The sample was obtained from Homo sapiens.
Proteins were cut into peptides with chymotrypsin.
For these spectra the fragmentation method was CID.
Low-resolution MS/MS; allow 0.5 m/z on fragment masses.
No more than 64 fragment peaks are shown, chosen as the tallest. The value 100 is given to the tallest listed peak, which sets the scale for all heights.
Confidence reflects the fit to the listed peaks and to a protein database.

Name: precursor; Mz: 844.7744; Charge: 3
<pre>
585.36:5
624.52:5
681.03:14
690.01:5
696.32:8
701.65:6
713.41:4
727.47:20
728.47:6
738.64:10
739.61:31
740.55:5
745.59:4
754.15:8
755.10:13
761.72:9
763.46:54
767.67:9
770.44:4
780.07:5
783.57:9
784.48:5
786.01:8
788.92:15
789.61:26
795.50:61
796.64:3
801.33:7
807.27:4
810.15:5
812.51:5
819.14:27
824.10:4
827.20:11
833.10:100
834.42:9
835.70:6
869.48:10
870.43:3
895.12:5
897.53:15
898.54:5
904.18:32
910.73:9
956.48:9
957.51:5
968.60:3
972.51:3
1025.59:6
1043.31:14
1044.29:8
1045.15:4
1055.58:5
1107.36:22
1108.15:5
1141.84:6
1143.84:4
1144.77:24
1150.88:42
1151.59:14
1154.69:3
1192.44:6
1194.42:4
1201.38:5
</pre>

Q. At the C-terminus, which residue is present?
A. Residue: leucine or isoleucine (L/I).

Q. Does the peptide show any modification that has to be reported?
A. Yes. What should be reported: cyclisation to pyroglutamate on the N-terminus.

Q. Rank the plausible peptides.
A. [Gln->pyro-Glu]-QAPDLRGISEQSLVVSGVQHQSTL
Match probability: 99%
Alternative assignments: none close

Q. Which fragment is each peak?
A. 585.36 [y5], 681.03 [b13-H2O^2], 713.41 [y6], 738.64 [b21^3], 739.61 [b14^2], 767.67 [b22^3], 788.92 [b15^2], 812.51 [y7], 834.42 [b8], 869.48 [y8], 870.43 [y8 M+1], 897.53 [y17-H2O^2], 910.73 [b18^2], 956.48 [y9], 957.51 [y9 M+1], 1043.31 [b20^2], 1055.58 [y10], 1107.36 [b21^2], 1150.88 [b22^2], 1154.69 [y11]

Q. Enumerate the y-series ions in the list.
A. y5, y6, y7, y8, y9, y10 and y11.